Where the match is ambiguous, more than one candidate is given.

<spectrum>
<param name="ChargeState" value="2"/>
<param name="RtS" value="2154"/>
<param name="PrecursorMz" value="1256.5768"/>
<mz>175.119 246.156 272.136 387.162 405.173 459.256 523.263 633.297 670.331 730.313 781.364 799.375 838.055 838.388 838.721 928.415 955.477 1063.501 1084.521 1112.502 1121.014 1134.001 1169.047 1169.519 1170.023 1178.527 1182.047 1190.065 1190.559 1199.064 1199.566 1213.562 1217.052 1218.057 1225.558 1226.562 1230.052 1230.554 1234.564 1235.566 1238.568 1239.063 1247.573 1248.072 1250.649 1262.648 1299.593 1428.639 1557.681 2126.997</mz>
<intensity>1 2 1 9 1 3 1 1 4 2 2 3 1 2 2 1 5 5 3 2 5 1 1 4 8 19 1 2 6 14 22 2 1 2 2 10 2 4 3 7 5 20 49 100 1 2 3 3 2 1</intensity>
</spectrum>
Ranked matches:
- DRDTQNLQAQEEEREFYNAR	99%
Theoretical neutral mass: 2511.1375 Da; Share of listed intensity explained: 73%; Bonds covered: 12 of 19; From protein: Smad nuclear-interacting protein 1 (SNIP1, Q8TAD8); Residues: 166-185; Measured neutral mass: 2511.139 Da; Order not shown by the fragments: T4-N6, L7-E11, Y17-N18
Fragment ions: y1 (175.119), y2 (246.156), b2 (272.136), b3 (387.162), y4 (523.263), y5 (670.331), b6 (730.313), y6-H2O (781.364), y6 (799.375), y7 (955.477), y17²⁺ (1063.501), y8 (1084.521), y18-NH3²⁺ (1112.502), y18²⁺ (1121.014), b18²⁺ (1134.001), b19²⁺ (1169.519), b19²⁺ M+1 (1170.023), y19-H2O²⁺ (1190.065), y19-NH3²⁺ (1190.559), y19²⁺ (1199.064), y19²⁺ M+1 (1199.566), y9 (1213.562), prec-H2O²⁺ (1247.573), prec-NH3²⁺ (1248.072), b11 (1299.593), b12 (1428.639), b13 (1557.681)

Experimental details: This one is from Homo sapiens. Recorded for this sample: strain: U2OS; material: cells; method: Q Exactive HF; fraction: F1. The peptides come from proteins digested with trypsin. Precursors were fragmented using HCD.